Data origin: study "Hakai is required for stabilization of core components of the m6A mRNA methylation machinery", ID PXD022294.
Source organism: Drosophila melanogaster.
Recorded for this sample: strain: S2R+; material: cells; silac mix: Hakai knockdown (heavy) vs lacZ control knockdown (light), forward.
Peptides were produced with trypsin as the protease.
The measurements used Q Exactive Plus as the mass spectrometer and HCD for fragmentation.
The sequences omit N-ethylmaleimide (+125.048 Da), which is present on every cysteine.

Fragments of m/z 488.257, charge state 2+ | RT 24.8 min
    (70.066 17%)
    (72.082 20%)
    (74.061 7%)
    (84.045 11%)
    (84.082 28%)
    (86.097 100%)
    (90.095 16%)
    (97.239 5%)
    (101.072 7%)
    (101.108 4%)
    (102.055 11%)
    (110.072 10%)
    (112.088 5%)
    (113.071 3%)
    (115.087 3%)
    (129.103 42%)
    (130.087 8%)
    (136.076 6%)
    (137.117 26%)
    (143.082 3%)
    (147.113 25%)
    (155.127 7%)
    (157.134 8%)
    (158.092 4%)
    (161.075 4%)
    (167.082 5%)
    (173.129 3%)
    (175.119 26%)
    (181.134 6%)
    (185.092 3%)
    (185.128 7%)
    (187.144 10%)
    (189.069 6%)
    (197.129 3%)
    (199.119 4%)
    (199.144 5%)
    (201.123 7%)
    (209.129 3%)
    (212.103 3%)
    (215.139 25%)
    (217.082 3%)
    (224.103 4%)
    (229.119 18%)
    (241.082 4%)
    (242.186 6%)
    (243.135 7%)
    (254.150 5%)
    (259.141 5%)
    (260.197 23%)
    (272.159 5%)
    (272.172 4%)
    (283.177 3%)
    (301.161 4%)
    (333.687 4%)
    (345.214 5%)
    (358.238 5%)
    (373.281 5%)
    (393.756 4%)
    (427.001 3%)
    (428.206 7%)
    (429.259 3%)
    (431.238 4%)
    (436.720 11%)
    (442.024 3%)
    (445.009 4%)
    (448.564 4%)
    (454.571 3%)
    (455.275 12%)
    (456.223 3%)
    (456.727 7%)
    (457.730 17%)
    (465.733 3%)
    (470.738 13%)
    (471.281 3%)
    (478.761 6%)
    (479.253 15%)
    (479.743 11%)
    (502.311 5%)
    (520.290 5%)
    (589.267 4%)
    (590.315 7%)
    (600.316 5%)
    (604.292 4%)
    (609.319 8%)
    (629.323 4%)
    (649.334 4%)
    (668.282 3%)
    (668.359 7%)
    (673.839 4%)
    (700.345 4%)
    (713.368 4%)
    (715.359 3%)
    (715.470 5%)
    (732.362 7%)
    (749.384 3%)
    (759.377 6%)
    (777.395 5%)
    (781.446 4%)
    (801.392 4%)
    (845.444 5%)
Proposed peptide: [Acetyl]-RQEMITR
Chance of being right: 0.55
Peaks accounted for: Imm-T = 74.061, Imm-E-18 = 84.045, Imm-L/I = 86.097, Imm-Q = 101.072, Imm-E = 102.055, Imm-R-17 = 112.088, y1-17 = 158.092, y1 = 175.119, b1 = 199.119, y2-17 = 259.141, b3 = 456.223, prec-18^2 = 479.253, prec-17^2 = 479.743, y4 = 520.290, y5 = 649.334, b5 = 700.345, y6-18 = 759.377, y6 = 777.395, b6 = 801.392